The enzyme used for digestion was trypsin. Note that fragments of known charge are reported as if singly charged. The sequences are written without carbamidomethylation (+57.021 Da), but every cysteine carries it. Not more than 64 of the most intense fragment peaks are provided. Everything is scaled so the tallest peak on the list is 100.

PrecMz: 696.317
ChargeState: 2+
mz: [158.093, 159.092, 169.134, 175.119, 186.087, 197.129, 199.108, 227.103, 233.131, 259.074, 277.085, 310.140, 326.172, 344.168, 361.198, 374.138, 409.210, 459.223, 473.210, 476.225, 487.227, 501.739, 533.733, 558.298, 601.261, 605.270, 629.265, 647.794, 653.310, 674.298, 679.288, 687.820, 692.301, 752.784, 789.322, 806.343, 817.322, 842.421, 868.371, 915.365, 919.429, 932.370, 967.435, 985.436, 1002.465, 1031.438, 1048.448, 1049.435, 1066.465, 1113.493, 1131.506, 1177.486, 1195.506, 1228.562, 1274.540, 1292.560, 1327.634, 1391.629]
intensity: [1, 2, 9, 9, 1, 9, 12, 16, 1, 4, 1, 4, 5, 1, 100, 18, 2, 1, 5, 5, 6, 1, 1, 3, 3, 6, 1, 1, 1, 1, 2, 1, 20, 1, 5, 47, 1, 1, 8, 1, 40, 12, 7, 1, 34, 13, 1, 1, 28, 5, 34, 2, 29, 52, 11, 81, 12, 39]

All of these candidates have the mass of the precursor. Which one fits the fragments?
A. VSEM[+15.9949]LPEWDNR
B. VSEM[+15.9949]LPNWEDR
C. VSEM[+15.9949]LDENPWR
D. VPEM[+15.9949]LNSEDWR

Option D. Compare the matched b and y ions: 2 for A, 3 for B, 4 for C and 15 for D.

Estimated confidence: 99%
Fragment matches: 158.093 y1-NH3, 159.092 immonium W, 169.134 a2, 175.119 y1, 197.129 b2, 199.108 internal PE-CO, 227.103 internal PE, 259.074 internal EM[+15.9949]-H2O, 277.085 internal EM[+15.9949], 326.172 b3, 344.168 y2-NH3, 361.198 y2, 374.138 internal PEM[+15.9949], 409.210 b4-CH4SO, 473.210 b4, 476.225 y3, 487.227 internal PEM[+15.9949]L, 501.739 y8-CH4SO 2+, 533.733 y8 2+, 605.270 y4, 692.301 y5, 789.322 y6-NH3, 806.343 y6, 919.429 y7, 967.435 b9-CH4SO, 1002.465 y8-CH4SO, 1031.438 b9, 1048.448 y8-H2O, 1049.435 y8-NH3, 1066.465 y8, 1131.506 y9-CH4SO, 1177.486 y9-H2O, 1195.506 y9, 1228.562 y10-CH4SO, 1274.540 y10-H2O, 1292.560 y10, 1391.629 precursor